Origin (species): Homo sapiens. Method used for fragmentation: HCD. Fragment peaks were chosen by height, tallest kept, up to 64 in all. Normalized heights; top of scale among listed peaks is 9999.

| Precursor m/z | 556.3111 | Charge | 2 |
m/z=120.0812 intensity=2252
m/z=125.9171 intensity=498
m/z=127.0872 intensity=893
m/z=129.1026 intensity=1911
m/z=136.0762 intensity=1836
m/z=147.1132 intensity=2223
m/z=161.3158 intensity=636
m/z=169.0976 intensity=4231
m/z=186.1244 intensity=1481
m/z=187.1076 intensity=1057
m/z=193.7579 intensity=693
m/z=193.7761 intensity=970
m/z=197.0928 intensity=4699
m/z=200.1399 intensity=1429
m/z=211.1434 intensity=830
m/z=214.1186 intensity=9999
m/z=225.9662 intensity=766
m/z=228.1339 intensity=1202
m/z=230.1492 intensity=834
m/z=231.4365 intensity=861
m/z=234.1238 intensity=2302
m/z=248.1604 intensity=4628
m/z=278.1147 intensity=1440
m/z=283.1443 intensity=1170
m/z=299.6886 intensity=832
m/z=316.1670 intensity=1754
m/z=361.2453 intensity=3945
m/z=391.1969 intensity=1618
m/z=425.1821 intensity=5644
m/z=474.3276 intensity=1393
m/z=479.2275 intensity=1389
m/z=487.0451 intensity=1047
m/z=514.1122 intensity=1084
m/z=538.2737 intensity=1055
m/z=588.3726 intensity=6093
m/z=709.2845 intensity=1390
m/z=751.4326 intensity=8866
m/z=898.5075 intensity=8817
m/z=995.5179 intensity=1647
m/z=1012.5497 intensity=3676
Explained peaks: 147.1132 y1 | 248.1604 y2 | 361.2453 y3 | 474.3276 y4 | 588.3726 y5 | 751.4326 y6 | 898.5075 y7 | 1012.5497 y8 | 214.1186 b2 | 129.1026 y1-H2O | 230.1492 y2-H2O | 995.5179 y8-NH3 | 197.0928 b2-NH3 | 186.1244 a2 | 200.1399 int(NI-CO) | 228.1339 int(NI) | 278.1147 int(YN) | 391.1969 int(YNI) | 425.1821 int(NFY) | 120.0812 imm F | 136.0762 imm Y
Likeliest peptide: VNFYNILTK
Estimated confidence: 0.99
Observed mass: 1110.608 Da | Order taken from the database: none